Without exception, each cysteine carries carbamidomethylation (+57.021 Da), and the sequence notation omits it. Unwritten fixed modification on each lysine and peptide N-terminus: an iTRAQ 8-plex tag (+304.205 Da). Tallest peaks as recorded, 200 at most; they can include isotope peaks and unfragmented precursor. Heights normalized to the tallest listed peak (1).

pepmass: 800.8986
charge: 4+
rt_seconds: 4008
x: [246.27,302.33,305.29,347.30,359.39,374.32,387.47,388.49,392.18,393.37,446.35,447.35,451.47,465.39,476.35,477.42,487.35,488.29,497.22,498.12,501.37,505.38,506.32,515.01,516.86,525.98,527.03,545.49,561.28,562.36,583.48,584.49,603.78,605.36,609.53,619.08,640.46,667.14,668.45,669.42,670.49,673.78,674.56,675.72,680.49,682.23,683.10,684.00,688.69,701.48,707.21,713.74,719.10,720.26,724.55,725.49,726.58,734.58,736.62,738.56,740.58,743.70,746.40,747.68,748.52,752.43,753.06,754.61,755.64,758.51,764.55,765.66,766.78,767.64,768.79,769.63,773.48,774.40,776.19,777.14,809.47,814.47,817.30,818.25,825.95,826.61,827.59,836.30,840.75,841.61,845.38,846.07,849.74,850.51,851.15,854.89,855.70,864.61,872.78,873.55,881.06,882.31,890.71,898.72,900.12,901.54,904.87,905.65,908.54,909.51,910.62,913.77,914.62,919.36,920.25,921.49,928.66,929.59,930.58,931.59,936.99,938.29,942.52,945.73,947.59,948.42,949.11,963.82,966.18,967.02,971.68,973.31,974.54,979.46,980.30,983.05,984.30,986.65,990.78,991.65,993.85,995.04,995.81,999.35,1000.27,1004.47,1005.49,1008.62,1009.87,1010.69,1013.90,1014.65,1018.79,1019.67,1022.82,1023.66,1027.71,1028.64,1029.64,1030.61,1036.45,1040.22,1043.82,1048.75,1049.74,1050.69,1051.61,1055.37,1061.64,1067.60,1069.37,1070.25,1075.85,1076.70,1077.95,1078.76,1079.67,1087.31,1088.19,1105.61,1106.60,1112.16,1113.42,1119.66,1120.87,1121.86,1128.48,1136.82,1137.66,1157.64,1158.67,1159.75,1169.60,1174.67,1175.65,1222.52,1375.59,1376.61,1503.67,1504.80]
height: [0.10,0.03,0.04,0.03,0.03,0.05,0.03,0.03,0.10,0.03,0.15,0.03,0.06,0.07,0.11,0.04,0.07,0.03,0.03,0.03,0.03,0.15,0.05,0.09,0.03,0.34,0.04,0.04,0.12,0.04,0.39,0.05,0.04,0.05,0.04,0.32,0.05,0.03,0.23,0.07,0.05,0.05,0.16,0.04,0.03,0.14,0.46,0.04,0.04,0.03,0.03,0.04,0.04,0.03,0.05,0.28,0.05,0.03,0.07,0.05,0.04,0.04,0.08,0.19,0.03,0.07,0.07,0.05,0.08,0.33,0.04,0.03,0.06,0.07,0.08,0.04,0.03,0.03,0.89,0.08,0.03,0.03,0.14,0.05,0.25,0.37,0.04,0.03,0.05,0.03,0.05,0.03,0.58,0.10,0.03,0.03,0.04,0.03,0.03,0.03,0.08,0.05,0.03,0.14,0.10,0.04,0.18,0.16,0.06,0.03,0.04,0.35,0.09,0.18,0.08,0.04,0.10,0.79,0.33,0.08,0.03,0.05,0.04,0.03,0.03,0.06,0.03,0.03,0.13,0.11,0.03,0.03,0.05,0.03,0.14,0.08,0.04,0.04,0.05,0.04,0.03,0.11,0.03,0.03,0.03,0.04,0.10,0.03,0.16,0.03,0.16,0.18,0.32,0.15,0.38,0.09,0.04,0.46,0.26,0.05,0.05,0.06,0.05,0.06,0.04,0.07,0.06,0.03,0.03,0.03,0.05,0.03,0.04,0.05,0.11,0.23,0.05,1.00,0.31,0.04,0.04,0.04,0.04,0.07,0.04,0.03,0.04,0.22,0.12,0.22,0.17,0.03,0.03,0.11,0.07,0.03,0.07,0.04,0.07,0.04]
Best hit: SLYGGFVEW[Dioxidation]QM[Oxidation]GEQADGKDSIAR
Match probability: 90%
Mods: dioxidation on W9 and oxidation on M11
Matched intensity: 50%
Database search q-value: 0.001
Protein match: Diphosphomevalonate decarboxylase (Mvd, Q62967)
Location: 163-185
Order not shown by the fragments: S1-L2, G5-F6, G17-K18, A22-R23
Peak assignments: 1087.31 [y16²⁺]; 776.19 [y12²⁺]; 929.59 [b6]; 849.74 [y13²⁺]; 1028.64 [b7]; 683.10 [y10²⁺]; 583.48 [y8²⁺]; 1022.82 [y15²⁺]; 913.77 [y14²⁺]; 525.98 [y7²⁺]; 758.51 [y17³⁺]; 930.58 [b6 13C]; 619.08 [y9²⁺]; 1018.79 [b15²⁺]; 725.49 [b4]; 1029.64 [b7 13C]; 825.95 [b11²⁺]; 668.45 [b3]; 1136.82 [y17²⁺]; 1157.64 [b8]; 747.68 [y11²⁺]; 1158.67 [b8 13C]; 446.35 [y4]; 505.38 [b2]; 682.23 [y15³⁺]; 561.28 [y5]; 246.27 [y2]; 515.01 [b7²⁺]; 669.42 [b3 13C]; 1050.69 [y7]; 506.32 [b2 13C]; 640.46 [a3]; 726.58 [b4 13C]; 562.36 [y5 13C]; 447.35 [y4 13C]; 359.39 [y3]

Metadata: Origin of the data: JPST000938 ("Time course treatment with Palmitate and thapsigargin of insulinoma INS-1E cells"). In terms of species, the sample is from Rattus rattus. Sample conditions: material: INS-1E insulinoma cells; strain: INS-1E. Enzymatic digestion was performed using trypsin. Fragmentation by CID; spectra measured on LTQ Orbitrap Velos. The fragment scans are low resolution (about ±0.5 m/z).